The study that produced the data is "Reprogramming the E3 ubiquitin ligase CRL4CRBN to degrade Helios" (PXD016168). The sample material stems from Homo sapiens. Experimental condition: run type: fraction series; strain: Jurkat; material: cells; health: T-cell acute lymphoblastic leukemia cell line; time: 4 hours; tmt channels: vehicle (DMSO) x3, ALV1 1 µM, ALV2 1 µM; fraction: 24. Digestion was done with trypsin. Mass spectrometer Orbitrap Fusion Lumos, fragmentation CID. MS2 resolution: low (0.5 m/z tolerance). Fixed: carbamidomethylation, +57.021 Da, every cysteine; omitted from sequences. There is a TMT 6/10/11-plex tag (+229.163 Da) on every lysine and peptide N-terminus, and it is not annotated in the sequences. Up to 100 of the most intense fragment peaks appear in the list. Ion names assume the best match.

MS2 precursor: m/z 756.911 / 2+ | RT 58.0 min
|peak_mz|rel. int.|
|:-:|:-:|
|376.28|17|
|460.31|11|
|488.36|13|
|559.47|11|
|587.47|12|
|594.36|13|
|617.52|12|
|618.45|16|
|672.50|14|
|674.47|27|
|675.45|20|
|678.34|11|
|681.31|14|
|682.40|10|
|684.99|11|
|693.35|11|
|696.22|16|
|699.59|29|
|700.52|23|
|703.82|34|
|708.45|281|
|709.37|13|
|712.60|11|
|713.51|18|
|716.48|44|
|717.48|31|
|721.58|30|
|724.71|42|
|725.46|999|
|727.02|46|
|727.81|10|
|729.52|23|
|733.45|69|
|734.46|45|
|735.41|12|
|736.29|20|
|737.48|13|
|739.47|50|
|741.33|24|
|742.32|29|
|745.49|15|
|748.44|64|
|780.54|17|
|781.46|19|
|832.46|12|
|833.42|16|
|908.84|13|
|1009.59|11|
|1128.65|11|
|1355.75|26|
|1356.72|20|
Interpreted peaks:
* 733.45 = b5
Sequences that fit:
#1 GVTMDVGM[Oxidation]TK (90%)
Modified residues: oxidation on M8; Molecular formula: C58[13C]8H115N13[15N]2O20S2; Theoretical neutral mass: 1511.8093 Da; Cleavages seen: 1 of 9; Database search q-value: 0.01; Source protein: HBS1-like protein (HBS1L, Q9Y450); Position in protein: 323-332; Species: Homo sapiens